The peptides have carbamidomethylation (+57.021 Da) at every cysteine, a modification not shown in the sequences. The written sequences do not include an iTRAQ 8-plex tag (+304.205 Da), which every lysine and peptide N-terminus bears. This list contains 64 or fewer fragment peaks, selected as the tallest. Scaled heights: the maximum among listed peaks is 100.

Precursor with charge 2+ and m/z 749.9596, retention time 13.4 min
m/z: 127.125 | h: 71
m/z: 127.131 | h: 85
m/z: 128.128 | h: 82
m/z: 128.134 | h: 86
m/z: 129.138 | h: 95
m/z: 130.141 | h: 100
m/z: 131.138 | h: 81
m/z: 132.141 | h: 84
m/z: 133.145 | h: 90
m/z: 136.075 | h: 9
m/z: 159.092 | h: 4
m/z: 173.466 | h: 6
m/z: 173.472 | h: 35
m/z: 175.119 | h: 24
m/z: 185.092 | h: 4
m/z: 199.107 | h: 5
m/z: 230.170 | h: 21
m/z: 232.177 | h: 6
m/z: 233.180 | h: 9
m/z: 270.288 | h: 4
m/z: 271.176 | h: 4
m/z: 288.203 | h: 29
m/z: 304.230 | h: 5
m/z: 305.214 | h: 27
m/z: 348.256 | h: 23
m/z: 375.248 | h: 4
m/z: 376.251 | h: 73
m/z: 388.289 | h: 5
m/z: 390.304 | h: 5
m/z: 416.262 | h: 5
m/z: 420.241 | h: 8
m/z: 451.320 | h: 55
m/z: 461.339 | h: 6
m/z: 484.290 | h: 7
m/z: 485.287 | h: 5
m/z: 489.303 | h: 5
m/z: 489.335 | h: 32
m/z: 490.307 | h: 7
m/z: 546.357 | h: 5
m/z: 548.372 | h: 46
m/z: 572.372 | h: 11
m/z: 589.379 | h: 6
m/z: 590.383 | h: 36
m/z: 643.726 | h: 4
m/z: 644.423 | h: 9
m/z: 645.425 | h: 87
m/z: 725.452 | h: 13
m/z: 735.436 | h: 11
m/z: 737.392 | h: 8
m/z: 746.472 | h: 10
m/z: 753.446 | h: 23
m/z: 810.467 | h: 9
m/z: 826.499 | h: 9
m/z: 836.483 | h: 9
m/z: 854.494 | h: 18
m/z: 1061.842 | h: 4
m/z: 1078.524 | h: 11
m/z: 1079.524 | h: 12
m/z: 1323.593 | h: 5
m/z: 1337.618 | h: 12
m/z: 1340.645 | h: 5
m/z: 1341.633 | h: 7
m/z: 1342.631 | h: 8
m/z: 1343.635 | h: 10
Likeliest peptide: ALTYTPPK (confidence 99%)
Modified residues: only the fixed ones; Calculated mass: 1497.9016 Da; Mass error: +2.0 ppm; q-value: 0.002; Neutral mass: 1497.905 Da; Order not shown by the fragments: none
Peak labels: 136.075 is Imm-Y; 305.214 is cleaved tag; 348.256 is a1; 376.251 is b1; 451.320 is y1; 461.339 is a2; 489.335 is b2; 548.372 is y2; 572.372 is b3-H2O; 590.383 is b3; 645.425 is y3; 725.452 is a4; 735.436 is b4-H2O; 746.472 is y4; 753.446 is b4; 826.499 is a5; 836.483 is b5-H2O; 854.494 is b5

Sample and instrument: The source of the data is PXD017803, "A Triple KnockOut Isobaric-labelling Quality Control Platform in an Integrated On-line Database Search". Sample from Saccharomyces cerevisiae. The study presents a quality control platform for isobaric-tag (TMTpro) quantification built on a Triple Knock-Out yeast digest standard, in which knockout channels reveal ratio compression from ion interference. Labelled standard digests are acquired with different acquisition methods to compare interference and instrument performance. Digestion: trypsin. Frag. method: HCD.